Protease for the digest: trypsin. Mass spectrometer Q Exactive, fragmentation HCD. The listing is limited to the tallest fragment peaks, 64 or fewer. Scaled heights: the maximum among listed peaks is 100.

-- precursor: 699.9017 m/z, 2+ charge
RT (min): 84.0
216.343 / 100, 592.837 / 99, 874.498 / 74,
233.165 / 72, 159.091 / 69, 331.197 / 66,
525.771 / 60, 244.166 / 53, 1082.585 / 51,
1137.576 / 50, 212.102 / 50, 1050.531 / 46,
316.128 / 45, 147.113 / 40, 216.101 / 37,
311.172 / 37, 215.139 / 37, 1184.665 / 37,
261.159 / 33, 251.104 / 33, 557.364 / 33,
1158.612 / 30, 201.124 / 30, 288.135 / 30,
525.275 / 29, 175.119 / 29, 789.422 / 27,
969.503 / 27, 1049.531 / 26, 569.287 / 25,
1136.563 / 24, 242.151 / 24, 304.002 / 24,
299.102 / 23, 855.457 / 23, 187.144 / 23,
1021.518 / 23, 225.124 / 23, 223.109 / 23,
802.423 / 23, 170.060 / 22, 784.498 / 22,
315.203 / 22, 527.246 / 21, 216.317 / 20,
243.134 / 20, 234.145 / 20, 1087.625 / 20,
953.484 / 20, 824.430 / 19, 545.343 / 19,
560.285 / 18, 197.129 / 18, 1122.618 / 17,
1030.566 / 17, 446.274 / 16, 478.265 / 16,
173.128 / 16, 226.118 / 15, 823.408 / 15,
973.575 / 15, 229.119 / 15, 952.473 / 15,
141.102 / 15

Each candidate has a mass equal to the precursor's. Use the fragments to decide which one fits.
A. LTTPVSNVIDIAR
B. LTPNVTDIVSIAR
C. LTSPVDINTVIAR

Answer: B
Matched b and y ions stand at 4 for A, 9 for B and 4 for C.

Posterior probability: 0.99
Ions assigned: 175.12 [y1]; 187.14 [a2]; 197.13 [b2-H2O]; 215.14 [b2]; 446.27 [y4]; 545.34 [y5]; 592.84 [y11^2+]; 874.50 [y8]; 973.58 [y9]; 1087.63 [y10]; 1184.67 [y11]